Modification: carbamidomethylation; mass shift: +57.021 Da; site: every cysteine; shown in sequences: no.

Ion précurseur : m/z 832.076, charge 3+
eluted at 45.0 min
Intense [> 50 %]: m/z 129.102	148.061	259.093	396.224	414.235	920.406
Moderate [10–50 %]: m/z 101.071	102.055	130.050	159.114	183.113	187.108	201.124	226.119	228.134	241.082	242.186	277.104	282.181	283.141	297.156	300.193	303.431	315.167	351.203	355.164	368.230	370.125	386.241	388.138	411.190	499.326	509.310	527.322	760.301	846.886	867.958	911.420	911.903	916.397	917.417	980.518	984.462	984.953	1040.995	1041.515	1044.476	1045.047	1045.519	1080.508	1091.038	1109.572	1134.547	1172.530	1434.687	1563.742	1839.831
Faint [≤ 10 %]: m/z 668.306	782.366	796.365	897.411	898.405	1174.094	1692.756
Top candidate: GGLSVIKPPTDEQQQRPQEEEE
Probability correct: 99%
Formula: C104H168N30O41; Theoretical neutral mass: 2493.1983 Da; Share of listed intensity explained: 74%; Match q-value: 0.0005; Cleavage: one end was not made by the enzyme
Identified fragments: y1 at 148.06; y2 at 277.10; y6 at 760.30; y7 at 916.40; y8 at 1044.48; y9 at 1172.53; y15 at 1839.83; y15^2 at 920.41; y16^2 at 984.46; y17^2 at 1041.00; b3 at 228.13; b4 at 315.17; b5 at 414.24; b6 at 527.32; b16^2 at 867.96; b18^2 at 980.52; b19^2 at 1045.05; b20^2 at 1109.57; b21^2 at 1174.09; y1-H2O at 130.05; y2-H2O at 259.09; y3-H2O at 388.14; y7-H2O at 898.41; y15-NH3^2 at 911.90; b4-H2O at 297.16; b5-H2O at 396.22; b6-H2O at 509.31; b8-NH3^2 at 368.23; a5 at 386.24; a6 at 499.33; internal-SV-CO at 159.11; internal-LS-H2O at 183.11; internal-SV at 187.11; internal-LS at 201.12; internal-PQ at 226.12; internal-IK at 242.19; internal-LSV-H2O at 282.18; internal-LSV at 300.19; internal-PQE at 355.16; internal-PPTD at 411.19; Q immonium at 101.07; E immonium at 102.06

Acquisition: Protein cleavage by trypsin. The technique used to fragment the peptides was HCD.